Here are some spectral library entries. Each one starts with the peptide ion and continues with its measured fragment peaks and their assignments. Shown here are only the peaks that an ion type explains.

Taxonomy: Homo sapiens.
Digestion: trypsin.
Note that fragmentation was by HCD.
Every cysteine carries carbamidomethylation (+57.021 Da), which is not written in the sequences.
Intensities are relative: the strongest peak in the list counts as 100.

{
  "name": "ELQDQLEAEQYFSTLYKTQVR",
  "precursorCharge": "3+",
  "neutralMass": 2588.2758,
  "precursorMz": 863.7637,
  "data": [[101.071, 37, "Q immonium"], [102.055, 6, "a1"], [120.081, 8, "F immonium"], [136.076, 15, "Y immonium"], [175.120, 7, "y1"], [215.139, 41, "a2"], [225.123, 23, "b2-H2O"], [242.151, 9, "int(LQ)"], [243.134, 16, "b2"], [244.093, 29, "int(QD)"], [353.183, 41, "b3-H2O"], [371.193, 17, "b3"], [372.150, 14, "int(QDQ)"], [468.208, 28, "b4-H2O"], [503.295, 15, "y4"], [596.266, 7, "b5-H2O"], [703.381, 18, "y11++"], [709.354, 7, "b6-H2O"], [767.401, 22, "y12++"], [794.455, 21, "y6"], [831.932, 32, "y13++"], [832.432, 35, "y13++ 13C"], [867.446, 84, "y14++"], [922.966, 19, "y15-H2O++"], [931.968, 100, "y15++"], [988.512, 73, "y16++"], [1043.536, 8, "y17-H2O++"], [1044.026, 23, "y17-NH3++"], [1052.549, 28, "y17++"], [1095.615, 20, "y9"], [1110.055, 65, "y18++"], [1165.572, 16, "y19-NH3++"], [1174.085, 15, "y19++"], [1242.675, 24, "y10"], [1405.747, 16, "y11"]]
}
Confidence: almost certain

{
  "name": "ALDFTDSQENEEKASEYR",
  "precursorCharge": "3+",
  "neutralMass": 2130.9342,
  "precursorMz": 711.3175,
  "data": [[120.080, 7, "F immonium"], [157.133, 97, "a2"], [185.128, 45, "b2"], [235.107, 32, "int(DF-CO)"], [263.100, 7, "int(DF)"], [300.155, 55, "b3"], [338.182, 28, "y2"], [554.260, 11, "y4"], [625.295, 11, "y5"], [627.783, 8, "y10++"], [735.324, 44, "y12++"], [792.843, 63, "y13++"], [843.365, 81, "y14++"], [916.899, 75, "y15++"], [974.414, 100, "y16++"], [1125.515, 29, "y9"]]
}
Confidence: almost certain

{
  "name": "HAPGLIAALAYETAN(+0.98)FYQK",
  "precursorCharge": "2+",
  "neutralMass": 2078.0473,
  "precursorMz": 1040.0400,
  "data": [[110.072, 22, "H immonium"], [120.081, 4, "F immonium"], [136.076, 9, "Y immonium"], [155.082, 4, "int(PG)"], [181.110, 42, "a2"], [209.104, 100, "b2"], [258.146, 7, "y2-NH3"], [268.167, 8, "int(PGL)"], [275.174, 4, "y2"], [292.130, 4, "int(YQ)"], [381.251, 10, "int(PGLI)"], [438.236, 6, "y3"], [452.288, 9, "int(PGLIA)"], [458.245, 5, "b5-H2O"], [523.326, 16, "int(PGLIAA)"], [585.305, 29, "y4"], [589.350, 7, "b6"], [700.333, 9, "y5"], [771.369, 5, "y6"], [844.509, 15, "b9"], [915.532, 7, "b10"], [935.991, 10, "y17++"], [1164.522, 17, "y9"], [1235.567, 26, "y10"], [1348.664, 6, "y11"], [1419.693, 10, "y12"], [1494.749, 9, "b15"], [1870.969, 42, "y17"]]
}
Confidence: almost certain